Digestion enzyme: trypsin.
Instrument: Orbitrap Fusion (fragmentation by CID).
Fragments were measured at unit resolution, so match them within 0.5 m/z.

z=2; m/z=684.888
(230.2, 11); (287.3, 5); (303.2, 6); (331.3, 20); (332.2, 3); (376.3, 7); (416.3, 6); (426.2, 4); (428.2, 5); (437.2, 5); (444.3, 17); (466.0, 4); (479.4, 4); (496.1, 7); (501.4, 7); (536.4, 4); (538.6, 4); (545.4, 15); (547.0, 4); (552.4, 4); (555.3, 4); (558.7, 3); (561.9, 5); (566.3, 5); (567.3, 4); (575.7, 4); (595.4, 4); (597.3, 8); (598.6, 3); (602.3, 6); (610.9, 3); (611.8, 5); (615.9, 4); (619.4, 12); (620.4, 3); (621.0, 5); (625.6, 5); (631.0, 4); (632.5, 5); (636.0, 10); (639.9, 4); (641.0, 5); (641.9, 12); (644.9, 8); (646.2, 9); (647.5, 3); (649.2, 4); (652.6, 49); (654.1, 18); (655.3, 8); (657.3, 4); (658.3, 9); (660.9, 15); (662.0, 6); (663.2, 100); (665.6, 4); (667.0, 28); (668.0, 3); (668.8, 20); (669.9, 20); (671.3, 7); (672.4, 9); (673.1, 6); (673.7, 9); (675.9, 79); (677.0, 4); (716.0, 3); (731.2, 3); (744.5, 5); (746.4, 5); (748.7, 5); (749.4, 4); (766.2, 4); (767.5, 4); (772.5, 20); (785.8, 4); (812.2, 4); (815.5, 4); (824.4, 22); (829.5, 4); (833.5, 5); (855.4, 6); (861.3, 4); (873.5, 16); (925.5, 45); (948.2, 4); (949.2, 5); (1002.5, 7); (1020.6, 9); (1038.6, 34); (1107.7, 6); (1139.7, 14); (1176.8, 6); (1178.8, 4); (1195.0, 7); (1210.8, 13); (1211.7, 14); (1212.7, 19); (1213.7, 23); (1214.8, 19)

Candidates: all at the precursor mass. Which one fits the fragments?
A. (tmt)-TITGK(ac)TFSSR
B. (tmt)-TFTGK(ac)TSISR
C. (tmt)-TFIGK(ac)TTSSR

Choice A ((tmt)-TITGK(ac)TFSSR).

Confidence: 99%
Interpreted peaks: {"y(5)+": 597.3, "y(6)+ +K(ac)": 767.5, "y(7)+ +G": 824.4, "y(8)+ +T": 925.5, "y(9)+ +I": 1038.6, "b(1)+ +(tmt)-T": 331.3, "b(2)+ +I": 444.3, "b(3)+ +T": 545.4, "b(4)+ +G": 602.3, "b(5)+ +K(ac)": 772.5, "b(6)+ +T": 873.5, "b(7)+ +F": 1020.6, "b(8)+ +S": 1107.7, "y(6)-H2O+": 749.4, "b(7)-H2O+": 1002.5, "b(9)-H2O+": 1176.8, "a(1)+": 303.2, "a(2)+": 416.3, "a(5)+": 744.5, "prec-H2O++": 675.9}